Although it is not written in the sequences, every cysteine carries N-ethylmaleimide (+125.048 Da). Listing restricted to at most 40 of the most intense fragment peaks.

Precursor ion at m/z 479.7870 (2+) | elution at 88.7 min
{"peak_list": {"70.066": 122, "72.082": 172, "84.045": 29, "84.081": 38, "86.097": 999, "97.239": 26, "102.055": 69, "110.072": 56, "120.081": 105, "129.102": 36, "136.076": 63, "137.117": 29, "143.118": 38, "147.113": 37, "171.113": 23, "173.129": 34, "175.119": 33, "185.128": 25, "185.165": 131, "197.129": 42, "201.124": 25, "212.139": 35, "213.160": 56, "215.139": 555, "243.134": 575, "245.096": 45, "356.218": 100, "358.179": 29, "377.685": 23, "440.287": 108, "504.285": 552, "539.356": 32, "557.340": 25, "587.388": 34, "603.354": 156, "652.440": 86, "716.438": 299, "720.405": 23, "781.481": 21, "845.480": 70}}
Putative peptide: LEIVPM(ox)LK
Confidence: almost certain, 99%
Calculated mass: 957.5569 Da | Intensity explained: 88% | Cleavages seen: 5 of 7 | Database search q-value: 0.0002 | Protein: tRNA (guanine(26)-N(2))-dimethyltransferase (Trm1, Q9VK89) | Stretches of unproven order: P5-L7
Assignments:
70.066 imm P
72.082 imm V
84.045 imm E-18
84.081 imm K-17
86.097 imm L/I
102.055 imm E
129.102 y1-18
147.113 y1
185.165 IV-28 internal
197.129 VP internal
213.160 IV internal
215.139 a2
243.134 b2
245.096 PM(ox) internal
356.218 b3
358.179 PM(ox)L internal
440.287 y4-64
504.285 y4
539.356 y5-64
603.354 y5
652.440 y6-64
716.438 y6
781.481 y7-64
845.480 y7

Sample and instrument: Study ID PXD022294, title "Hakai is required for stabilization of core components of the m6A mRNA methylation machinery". Species sampled: Drosophila melanogaster. Experimental condition: strain: S2R+; material: cells; silac mix: Hakai knockdown (heavy) vs lacZ control knockdown (light), forward. Digested with trypsin. The spectra come from Q Exactive Plus, and fragmentation was by HCD.